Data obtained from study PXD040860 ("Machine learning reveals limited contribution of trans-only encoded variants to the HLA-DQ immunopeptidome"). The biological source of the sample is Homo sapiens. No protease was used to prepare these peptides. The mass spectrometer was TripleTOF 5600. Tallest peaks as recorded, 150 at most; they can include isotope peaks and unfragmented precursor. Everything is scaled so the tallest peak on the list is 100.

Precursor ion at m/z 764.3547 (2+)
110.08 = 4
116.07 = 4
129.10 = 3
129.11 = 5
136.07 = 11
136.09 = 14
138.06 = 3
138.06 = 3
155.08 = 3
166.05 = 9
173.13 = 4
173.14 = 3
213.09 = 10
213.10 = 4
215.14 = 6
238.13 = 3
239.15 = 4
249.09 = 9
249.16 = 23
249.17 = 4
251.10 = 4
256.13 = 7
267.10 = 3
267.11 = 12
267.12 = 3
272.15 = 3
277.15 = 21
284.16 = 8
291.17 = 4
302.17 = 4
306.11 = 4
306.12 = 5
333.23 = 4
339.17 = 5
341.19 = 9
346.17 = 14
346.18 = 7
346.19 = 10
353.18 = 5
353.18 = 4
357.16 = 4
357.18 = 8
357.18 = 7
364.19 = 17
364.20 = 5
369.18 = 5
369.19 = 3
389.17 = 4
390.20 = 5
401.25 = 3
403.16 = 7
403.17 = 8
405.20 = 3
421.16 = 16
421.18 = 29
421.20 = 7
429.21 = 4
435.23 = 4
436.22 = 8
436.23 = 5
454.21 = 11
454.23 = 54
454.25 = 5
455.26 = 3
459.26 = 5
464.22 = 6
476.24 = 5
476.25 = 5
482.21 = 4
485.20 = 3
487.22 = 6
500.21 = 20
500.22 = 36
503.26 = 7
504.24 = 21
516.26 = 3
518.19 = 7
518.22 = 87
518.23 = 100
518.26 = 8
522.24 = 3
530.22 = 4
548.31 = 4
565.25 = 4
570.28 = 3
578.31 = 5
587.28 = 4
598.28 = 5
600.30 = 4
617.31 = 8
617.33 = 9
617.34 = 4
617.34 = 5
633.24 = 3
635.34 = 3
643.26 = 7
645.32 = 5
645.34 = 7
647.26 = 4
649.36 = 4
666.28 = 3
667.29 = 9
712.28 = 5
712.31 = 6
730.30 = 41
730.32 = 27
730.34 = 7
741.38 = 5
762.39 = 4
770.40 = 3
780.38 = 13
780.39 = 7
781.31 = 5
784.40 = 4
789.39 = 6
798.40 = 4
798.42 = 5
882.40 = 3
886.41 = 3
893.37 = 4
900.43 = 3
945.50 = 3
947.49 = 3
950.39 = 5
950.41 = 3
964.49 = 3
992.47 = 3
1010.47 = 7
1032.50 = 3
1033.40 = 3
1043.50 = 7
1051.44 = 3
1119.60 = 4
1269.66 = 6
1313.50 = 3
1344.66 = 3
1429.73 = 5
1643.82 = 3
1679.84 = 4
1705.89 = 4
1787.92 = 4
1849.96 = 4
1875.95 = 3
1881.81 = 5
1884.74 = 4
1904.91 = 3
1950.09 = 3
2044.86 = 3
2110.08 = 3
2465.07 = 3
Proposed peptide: LYSITGYPDPPGTM[Oxidation]
Confidence: 0.99
Monoisotopic mass: 1526.6963 Da; Mass error: -0.9 ppm; Matched intensity: 32%; Bond coverage: 10 of 13; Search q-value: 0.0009; Residues the ladder does not order: L1-Y2, P8-D9, P11-G12
Ions assigned:
136.07: Imm-Y
166.05: y(1)
249.09: y(2)-H2O
249.16: a(2)
267.11: y(2)
277.15: b(2)
306.11: y(3)-H2O
346.18: b(3)-H2O
357.18: y(4)-CH4SO
364.19: b(3)
403.16: y(4)-H2O
421.18: y(4)
459.26: b(4)-H2O
500.22: y(5)-H2O
518.22: y(5)
578.31: b(5)
617.33: b(6)-H2O
635.34: b(6)
712.31: y(7)-H2O
730.32: y(7)
770.40: a(7)
780.39: b(7)-H2O
798.40: b(7)
893.37: y(8)
950.39: y(9)
992.47: b(9)-H2O
1010.47: b(9)
1051.44: y(10)
1344.66: b(13)-H2O